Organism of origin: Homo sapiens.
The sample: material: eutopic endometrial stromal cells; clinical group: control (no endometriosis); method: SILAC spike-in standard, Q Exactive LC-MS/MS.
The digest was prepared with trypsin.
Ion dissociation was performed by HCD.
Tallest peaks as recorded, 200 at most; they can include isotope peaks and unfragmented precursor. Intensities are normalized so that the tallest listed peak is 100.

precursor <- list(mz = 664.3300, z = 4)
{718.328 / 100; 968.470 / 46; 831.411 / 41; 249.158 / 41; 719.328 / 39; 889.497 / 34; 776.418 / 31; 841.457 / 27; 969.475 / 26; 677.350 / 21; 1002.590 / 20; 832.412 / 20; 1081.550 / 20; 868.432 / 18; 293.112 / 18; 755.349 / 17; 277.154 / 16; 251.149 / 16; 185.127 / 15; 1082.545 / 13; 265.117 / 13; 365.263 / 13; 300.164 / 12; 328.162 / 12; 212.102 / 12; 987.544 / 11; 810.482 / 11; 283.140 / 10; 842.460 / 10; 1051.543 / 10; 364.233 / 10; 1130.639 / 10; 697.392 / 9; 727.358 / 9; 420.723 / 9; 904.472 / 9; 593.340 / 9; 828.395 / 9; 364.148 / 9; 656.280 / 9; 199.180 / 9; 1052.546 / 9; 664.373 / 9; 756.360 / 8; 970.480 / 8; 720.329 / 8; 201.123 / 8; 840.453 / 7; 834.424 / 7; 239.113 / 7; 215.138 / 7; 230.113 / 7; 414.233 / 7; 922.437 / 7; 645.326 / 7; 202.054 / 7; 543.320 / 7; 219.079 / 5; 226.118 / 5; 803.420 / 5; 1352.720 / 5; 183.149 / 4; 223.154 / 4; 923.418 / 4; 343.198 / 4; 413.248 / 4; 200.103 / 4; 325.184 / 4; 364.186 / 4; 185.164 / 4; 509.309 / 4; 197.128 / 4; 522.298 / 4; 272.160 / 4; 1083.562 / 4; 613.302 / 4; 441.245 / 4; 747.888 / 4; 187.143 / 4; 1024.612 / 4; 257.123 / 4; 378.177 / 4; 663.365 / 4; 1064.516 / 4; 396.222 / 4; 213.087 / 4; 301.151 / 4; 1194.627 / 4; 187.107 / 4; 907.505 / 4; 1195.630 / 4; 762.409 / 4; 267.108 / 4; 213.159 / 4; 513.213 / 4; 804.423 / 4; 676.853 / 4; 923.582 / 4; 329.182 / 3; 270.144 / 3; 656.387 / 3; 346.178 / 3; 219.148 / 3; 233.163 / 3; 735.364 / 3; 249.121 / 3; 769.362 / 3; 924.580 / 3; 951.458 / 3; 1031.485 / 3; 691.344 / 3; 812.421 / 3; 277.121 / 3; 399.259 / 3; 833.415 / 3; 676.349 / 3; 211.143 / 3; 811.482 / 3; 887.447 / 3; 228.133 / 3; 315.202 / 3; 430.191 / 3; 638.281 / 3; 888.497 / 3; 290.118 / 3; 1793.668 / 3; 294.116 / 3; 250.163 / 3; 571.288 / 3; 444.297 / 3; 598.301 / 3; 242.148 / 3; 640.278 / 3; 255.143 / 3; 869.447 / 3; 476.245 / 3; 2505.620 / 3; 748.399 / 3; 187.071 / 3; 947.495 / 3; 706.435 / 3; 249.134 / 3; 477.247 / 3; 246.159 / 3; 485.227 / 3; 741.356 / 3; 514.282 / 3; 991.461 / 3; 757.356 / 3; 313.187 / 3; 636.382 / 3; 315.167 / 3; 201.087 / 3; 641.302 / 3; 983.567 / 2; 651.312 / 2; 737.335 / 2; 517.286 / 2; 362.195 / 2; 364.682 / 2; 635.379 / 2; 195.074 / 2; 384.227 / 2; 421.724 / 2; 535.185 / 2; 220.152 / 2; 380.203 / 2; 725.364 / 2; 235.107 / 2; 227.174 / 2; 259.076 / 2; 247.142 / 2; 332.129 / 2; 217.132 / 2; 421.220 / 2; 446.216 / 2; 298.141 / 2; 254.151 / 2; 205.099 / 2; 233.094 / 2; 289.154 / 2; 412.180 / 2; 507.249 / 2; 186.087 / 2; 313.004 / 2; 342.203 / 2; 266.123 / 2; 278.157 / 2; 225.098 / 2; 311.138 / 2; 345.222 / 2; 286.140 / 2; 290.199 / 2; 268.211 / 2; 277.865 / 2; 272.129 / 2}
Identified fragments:
y2	246.159
y5 2+	311.138
y6	718.328
y7	831.411
y8	968.470
y9	1081.550
y10	1194.627
y12	1352.720
y12 2+	676.853
y14 2+	747.888
y15 2+	812.421
b3	380.203
b5	656.280
b6	755.349
b6 2+	378.177
b7	868.432
b8	1031.485
y8-NH3	951.458
y9-NH3	1064.516
y15-H2O 2+	803.420
b2-NH3	226.118
b3-H2O	362.195
b5-H2O	638.281
b6-H2O	737.335
b8-H2O 2+	507.249
int AAS-H2O	212.102
int AAS	230.113
int SAI-H2O	254.151
int SAI	272.160
int AASA	301.151
int LPN	325.184
int ASAI	343.198
int YEA	364.148
int IIH	364.233
int HEM(ox)V	513.213
y6 isotope	719.328
y6 2nd isotope	720.329
y7 isotope	832.412
y7 2nd isotope	833.415
y8 isotope	969.475
y8 2nd isotope	970.480
y9 isotope	1082.545
y10 isotope	1195.630
Match: NKHEM(ox)VIYEAASAIIHLPNC(cam)TAR (90%)
Precursor error: -7.4 ppm | Matched intensity: 37% | Bond coverage: 14 of 22 | From protein: Coatomer subunit gamma-2 (COPG2, Q9UBF2) | Precursor neutral mass: 2653.291 Da | Residues the ladder does not order: N1-H3, E4-M5, S12-A13, N19-T21, A22-R23